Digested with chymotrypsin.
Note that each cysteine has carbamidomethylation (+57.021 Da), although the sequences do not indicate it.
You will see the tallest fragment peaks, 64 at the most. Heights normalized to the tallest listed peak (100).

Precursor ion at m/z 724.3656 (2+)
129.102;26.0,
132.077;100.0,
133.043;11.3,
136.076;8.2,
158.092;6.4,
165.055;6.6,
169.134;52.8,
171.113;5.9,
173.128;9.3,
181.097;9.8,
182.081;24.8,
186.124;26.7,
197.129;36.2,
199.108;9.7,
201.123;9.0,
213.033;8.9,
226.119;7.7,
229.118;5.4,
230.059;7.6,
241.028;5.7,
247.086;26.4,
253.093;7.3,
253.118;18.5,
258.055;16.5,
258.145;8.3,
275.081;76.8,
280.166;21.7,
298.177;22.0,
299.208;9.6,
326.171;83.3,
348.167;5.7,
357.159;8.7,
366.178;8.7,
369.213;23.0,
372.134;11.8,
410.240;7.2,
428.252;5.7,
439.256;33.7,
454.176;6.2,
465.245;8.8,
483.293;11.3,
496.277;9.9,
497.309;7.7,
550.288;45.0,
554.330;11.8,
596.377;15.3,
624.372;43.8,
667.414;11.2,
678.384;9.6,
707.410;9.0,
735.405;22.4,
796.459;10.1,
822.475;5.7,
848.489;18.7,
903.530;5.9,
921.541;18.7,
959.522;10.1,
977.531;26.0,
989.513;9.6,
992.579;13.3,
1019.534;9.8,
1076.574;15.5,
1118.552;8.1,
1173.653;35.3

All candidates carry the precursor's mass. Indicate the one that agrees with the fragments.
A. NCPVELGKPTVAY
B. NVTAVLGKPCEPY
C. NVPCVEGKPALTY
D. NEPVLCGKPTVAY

A, peptide NCPVELGKPTVAY.

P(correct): 0.99
Peak labels: 182.081 (y1 +Y), 253.118 (y2 +A), 550.288 (y5 +PTV), 678.384 (y6 +K), 735.405 (y7 +G), 848.489 (y8 +L), 977.531 (y9 +E), 1173.653 (y11 +PV), 275.081 (b2 +NC), 372.134 (b3 +P), 959.522 (y9-H2O), 258.055 (b2-NH3), 454.176 (b4-NH3), 247.086 (a2), 280.166 (int(PTV-H2O)), 298.177 (int(PTV)), 299.208 (int(LGK)), 326.171 (int(PVE)), 357.159 (int(CPV)), 369.213 (int(PTVA)), 428.252 (int(ELGK)), 439.256 (int(PVEL)), 496.277 (int(PVELG)), 624.372 (int(PVELGK)), 133.043 (Imm-C(cam)), 136.076 (Imm-Y)